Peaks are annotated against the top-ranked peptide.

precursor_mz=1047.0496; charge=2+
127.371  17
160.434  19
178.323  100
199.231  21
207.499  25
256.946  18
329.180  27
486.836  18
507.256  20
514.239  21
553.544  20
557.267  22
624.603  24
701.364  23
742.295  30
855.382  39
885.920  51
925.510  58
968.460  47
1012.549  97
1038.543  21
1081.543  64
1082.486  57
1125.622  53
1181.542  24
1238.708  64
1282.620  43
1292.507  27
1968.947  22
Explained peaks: 514.24 [int. YNVH]; 742.30 [b5]; 855.38 [b6]; 925.51 [y8]; 968.46 [b7]; 1012.55 [y9]; 1038.54 [prec-NH3++]; 1081.54 [b8]; 1125.62 [y10]; 1238.71 [y11]
Candidate sequences:
  C[Nethylmaleimide]YNVHLLISPQGQIVQR | strong, 90%
Formula: C93H149N27O26S
Theoretical neutral mass: 2092.0888 Da
Mass error: -2.0 ppm
Share of listed intensity explained: 46%
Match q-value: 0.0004
Observed mass: 2092.085 Da
Order not fixed by the main ion series: C1-H5, P10-R17

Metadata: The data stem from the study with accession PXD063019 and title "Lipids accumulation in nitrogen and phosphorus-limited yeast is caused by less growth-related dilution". The study covers Yarrowia lipolytica and Rhodotorula toruloides. enzyme=trypsin. Fragmentation method: HCD.